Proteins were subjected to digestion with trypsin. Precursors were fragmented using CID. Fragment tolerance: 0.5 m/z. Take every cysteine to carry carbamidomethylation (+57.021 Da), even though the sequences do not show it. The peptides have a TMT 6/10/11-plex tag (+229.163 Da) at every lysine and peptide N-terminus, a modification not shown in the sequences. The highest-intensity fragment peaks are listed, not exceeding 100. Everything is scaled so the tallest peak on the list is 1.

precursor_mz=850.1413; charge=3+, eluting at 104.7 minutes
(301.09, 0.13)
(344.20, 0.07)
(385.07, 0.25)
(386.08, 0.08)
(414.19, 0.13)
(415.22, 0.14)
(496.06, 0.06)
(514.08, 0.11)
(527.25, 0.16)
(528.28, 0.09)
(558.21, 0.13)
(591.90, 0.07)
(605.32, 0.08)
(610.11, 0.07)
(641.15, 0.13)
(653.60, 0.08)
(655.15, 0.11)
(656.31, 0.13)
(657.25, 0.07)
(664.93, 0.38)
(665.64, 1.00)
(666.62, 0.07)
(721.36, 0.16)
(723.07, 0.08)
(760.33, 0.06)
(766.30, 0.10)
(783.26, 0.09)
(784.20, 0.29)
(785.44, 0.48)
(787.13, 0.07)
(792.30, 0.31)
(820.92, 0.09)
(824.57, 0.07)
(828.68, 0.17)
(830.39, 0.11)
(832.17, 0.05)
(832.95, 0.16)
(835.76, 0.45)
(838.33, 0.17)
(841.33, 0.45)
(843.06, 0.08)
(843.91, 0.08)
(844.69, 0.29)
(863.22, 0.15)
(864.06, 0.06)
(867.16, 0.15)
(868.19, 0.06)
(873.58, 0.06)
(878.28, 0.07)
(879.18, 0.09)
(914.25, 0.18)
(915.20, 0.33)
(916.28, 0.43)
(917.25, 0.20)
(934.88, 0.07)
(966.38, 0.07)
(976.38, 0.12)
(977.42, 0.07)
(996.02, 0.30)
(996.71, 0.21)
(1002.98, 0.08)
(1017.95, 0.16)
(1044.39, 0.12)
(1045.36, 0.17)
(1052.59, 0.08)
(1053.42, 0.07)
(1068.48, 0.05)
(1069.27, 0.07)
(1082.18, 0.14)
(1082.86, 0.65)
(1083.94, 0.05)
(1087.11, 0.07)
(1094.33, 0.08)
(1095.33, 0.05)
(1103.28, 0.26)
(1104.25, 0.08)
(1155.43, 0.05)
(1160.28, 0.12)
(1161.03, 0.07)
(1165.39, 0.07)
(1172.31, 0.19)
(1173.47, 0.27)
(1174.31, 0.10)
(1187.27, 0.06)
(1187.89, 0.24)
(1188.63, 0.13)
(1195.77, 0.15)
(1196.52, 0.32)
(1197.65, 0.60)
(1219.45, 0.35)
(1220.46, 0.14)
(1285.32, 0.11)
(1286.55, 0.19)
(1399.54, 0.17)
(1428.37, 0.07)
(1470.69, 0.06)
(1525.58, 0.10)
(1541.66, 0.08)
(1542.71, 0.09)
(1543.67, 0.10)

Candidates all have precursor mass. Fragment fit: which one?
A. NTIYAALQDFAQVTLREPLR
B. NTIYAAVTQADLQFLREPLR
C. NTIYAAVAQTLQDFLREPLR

A: NTIYAALQDFAQVTLREPLR.

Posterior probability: 0.99
Peaks accounted for: 665.64 y11^2+, 1082.86 b17^2+, 1219.45 b9, 792.30 b5, 996.02 y17^2+, 1103.28 y19^2+, 385.07 y3, 1187.89 b19^2+, 914.25 y16^2+, 1017.95 b16^2+, 721.36 b4, 832.95 b13^2+, 863.22 b6, 1220.46 b9 13C, 558.21 b3, 976.38 b7, 514.08 y4, 766.30 y6-17, 879.18 y15^2+, 783.26 y6 or b12^2+, 386.08 y3 13C, 723.07 y12^2+, 1052.59 y18^2+, 977.42 b7 13C, 591.90 y10^2+, 344.20 b1, 787.13 y13^2+, 966.38 y8-17, 864.06 b6 13C, 496.06 y4-18